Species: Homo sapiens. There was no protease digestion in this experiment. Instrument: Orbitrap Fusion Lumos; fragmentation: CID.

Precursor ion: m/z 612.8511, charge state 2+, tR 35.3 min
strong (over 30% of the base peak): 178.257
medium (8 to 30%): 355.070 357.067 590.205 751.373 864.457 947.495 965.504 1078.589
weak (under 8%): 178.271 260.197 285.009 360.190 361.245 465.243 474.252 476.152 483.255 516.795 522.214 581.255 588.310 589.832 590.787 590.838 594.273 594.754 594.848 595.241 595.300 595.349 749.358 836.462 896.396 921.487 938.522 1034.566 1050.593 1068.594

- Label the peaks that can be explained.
  y2 +LK	260.197
y3 +T	361.245
y10	1068.594
b6	588.310
b7 +Y	751.373
b8 +I	864.457
b9 +T	965.504
b9(2+)	483.255
b10 +L	1078.589
b9-H2O	947.495
b9-H2O(2+)	474.252
a8	836.462
a10	1050.593

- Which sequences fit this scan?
  1) RTSGSVYITLK 99%

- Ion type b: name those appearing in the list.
  b6, b7, b8, b9 and b10.

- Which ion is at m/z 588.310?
  The identity of the m/z 588.310 peak is b6: the first 6 residues (RTSGSV), charge 1+.

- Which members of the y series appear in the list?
  y2, y3 and y10.